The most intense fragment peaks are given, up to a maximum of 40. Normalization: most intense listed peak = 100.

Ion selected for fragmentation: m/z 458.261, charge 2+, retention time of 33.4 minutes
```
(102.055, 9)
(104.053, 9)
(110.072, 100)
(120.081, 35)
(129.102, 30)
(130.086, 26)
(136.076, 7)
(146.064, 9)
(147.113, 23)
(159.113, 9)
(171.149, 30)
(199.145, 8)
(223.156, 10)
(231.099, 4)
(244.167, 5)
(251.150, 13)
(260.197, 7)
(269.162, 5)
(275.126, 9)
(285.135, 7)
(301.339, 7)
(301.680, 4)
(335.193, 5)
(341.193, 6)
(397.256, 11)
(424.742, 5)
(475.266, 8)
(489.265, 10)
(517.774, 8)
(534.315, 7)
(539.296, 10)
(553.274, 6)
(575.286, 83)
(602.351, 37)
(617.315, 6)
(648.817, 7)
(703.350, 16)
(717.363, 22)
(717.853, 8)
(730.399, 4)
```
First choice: VVDPGLTSK
Probability correct: 0.99
Mods: none
Monoisotopic mass: 914.5073 Da
Share of listed intensity explained: 26%
Bond coverage: 4 of 8
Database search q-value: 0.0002
Protein: Apical junction component 1 homolog (Ajm1, A2AJA9)
Measured neutral mass: 914.507 Da
Order taken from the database: P4-L6, T7-S8
Marked peaks:
```
(102.055, 9) = ?
(104.053, 9) = ?
(110.072, 100) = ?
(120.081, 35) = ?
(129.102, 30) = y1-H2O
(130.086, 26) = y1-NH3
(136.076, 7) = ?
(146.064, 9) = ?
(147.113, 23) = y1
(159.113, 9) = ?
(171.149, 30) = a2
(199.145, 8) = b2
(223.156, 10) = ?
(231.099, 4) = ?
(244.167, 5) = ?
(251.150, 13) = ?
(260.197, 7) = ?
(269.162, 5) = ?
(275.126, 9) = ?
(285.135, 7) = ?
(301.339, 7) = ?
(301.680, 4) = y6^2+
(335.193, 5) = y3
(341.193, 6) = ?
(397.256, 11) = ?
(424.742, 5) = ?
(475.266, 8) = ?
(489.265, 10) = ?
(517.774, 8) = ?
(534.315, 7) = ?
(539.296, 10) = ?
(553.274, 6) = ?
(575.286, 83) = ?
(602.351, 37) = y6
(617.315, 6) = ?
(648.817, 7) = ?
(703.350, 16) = ?
(717.363, 22) = ?
(717.853, 8) = ?
(730.399, 4) = ?
```

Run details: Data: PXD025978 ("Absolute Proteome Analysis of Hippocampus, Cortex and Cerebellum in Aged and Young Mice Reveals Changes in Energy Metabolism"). organism=Mus musculus. Protease: trypsin. These are HCD spectra acquired on Q Exactive HF.